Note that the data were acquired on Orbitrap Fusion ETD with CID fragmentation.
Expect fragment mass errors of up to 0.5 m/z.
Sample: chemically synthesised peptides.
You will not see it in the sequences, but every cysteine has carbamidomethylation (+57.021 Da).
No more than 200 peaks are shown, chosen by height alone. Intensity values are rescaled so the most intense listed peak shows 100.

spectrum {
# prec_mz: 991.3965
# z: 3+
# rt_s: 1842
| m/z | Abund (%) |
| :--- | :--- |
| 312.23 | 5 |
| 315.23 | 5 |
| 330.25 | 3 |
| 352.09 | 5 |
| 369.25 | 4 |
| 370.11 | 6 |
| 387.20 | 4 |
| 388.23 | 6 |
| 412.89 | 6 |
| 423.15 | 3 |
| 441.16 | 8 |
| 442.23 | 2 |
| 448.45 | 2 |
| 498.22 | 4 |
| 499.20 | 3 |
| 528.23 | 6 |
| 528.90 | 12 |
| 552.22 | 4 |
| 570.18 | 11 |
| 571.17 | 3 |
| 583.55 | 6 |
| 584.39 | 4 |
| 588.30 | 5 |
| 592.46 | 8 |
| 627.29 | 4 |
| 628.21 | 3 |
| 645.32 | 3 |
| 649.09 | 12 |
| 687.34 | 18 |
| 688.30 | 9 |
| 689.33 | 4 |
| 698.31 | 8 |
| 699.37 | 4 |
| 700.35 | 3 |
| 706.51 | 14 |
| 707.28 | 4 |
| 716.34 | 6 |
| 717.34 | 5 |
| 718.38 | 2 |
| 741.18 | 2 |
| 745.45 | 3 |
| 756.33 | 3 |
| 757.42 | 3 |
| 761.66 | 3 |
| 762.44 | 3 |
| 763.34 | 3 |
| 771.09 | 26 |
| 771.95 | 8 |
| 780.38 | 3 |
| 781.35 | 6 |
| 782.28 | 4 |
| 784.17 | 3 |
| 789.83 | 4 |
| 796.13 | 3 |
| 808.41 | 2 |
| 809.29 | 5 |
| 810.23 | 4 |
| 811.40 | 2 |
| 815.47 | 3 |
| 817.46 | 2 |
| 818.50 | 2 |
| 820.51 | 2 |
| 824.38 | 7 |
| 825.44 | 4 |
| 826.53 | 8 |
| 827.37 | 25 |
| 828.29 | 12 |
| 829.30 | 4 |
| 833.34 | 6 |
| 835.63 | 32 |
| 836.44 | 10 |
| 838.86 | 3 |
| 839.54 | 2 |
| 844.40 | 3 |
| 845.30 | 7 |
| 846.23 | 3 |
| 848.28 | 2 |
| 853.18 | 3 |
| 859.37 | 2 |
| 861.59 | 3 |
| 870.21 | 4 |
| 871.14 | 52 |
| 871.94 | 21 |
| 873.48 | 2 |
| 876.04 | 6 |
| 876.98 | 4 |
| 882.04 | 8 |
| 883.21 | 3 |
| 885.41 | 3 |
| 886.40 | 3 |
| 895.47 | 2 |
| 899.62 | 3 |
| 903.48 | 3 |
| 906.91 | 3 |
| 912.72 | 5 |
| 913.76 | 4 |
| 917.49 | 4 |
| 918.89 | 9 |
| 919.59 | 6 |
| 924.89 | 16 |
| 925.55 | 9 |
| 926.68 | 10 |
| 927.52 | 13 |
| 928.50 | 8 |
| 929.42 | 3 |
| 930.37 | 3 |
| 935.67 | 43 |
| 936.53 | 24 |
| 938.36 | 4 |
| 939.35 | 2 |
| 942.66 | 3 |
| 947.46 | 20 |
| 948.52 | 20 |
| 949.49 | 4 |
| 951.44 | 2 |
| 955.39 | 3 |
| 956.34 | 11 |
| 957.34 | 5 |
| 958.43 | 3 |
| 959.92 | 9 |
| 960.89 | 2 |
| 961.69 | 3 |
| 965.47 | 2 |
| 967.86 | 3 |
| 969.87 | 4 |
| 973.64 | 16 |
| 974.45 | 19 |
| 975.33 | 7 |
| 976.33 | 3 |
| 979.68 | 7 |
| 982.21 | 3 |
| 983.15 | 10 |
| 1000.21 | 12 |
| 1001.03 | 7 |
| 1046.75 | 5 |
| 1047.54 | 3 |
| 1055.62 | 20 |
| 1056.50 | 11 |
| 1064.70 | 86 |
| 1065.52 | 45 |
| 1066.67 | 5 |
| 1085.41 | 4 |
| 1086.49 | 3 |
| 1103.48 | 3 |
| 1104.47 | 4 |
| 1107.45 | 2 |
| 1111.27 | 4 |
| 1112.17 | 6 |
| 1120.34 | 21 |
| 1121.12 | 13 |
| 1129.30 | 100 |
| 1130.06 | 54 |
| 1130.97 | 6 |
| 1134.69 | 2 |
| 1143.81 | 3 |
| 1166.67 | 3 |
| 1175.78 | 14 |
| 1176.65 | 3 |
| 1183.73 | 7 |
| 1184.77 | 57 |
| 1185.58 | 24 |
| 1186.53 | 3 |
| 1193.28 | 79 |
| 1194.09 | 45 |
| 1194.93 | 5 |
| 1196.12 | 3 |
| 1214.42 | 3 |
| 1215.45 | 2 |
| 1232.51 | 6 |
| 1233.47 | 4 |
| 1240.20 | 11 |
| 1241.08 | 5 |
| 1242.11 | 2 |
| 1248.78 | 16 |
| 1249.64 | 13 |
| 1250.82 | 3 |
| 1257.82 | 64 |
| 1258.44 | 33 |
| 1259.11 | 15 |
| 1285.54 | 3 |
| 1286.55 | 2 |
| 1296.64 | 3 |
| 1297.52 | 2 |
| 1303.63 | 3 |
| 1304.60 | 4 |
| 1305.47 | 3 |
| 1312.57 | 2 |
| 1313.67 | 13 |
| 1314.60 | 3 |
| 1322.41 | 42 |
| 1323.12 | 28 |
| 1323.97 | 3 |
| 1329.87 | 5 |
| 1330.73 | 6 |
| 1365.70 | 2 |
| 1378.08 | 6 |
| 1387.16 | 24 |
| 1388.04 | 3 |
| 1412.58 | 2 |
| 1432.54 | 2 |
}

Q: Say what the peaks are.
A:
- y3 +APK, 315.23
- y6 +PCD, 687.34
- y7 +H, 824.38
- y10^2+ +QCA, 592.46
- y11 +L, 1296.64
- y11^2+, 649.09
- y12^2+ +D, 706.51
- y13^2+ +E, 771.09
- y14^2+ +E, 835.63
- y15^2+ +A, 871.14
- y16^2+ +E, 935.67
- y17^2+ +E, 1000.21
- y18^2+ +E, 1064.70
- y19^2+ +E, 1129.30
- y20^2+ +Q, 1193.28
- y21^2+ +E, 1257.82
- y22^2+ +E, 1322.41
- y23^3+ +E, 924.89
- y24^3+ +A, 948.52
- b5, 588.30
- b6 +Q, 716.34
- b7 +E, 845.30
- b8 +E, 974.45
- b9 +E, 1103.48
- b10 +E, 1232.51
- b12 +AE, 1432.54
- b4-H2O, 441.16
- b5-H2O, 570.18
- b7-H2O, 827.37
- b8-H2O, 956.34
- y9 or y18-H2O^2+, 1055.62
- b4-H2O iso1, 442.23
- b5-H2O iso1, 571.17
- y6 iso1, 688.30
- y7 iso1, 825.44
- b7-H2O iso1, 828.29
- b7 iso1, 846.23
- b8 iso1, 975.33
- b10 iso1, 1233.47
- y11 iso1, 1297.52

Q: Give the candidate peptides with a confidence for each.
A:
- EAEEEQEEEEAEEDLQCAHPCDAPK	firm, 99%

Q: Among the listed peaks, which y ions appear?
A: y3, y6, y7, y10, y11, y12, y13, y14, y15, y16, y17, y18, y19, y20, y21, y22, y23 and y24.

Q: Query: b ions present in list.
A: b5, b6, b7, b8, b9, b10 and b12.

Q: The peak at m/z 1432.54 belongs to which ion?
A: The m/z 1432.54 peak is b12, meaning the first 12 residues (EAEEEQEEEEAE), charge 1+.